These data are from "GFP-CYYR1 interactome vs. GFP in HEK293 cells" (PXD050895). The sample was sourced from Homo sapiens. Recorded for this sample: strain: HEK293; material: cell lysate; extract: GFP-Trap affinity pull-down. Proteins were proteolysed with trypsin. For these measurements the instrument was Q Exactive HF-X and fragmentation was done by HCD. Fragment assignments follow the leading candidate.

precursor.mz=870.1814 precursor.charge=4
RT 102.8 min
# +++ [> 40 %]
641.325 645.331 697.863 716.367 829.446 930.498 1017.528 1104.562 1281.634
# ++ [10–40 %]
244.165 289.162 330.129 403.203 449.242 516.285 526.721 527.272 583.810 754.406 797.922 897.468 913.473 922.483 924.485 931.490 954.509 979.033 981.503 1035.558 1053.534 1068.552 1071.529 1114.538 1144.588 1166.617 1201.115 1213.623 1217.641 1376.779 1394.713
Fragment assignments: {"y(17)++": 930.50, "y(14)++": 797.92, "b(10)++": 526.72, "y(22)++": 1213.62}
Ranked matches:
1) HEADSSPRGDPESPRPPALDDAFSILDLFLGR [toss-up]
Measured neutral mass: 3476.696 Da
Likely co-fragmented peptide: GGLRPGSLDAEIDLLSSTLAELNGGR/3 at m/z 871.13, with y(3) 289.16, y(4) 403.20, y(5) 516.29, y(6) 645.33, y(7) 716.37, b(10) 924.49, y(10) 1017.53, b(11) 1053.53, y(11) 1104.56, b(12) 1166.62, y(12) 1217.64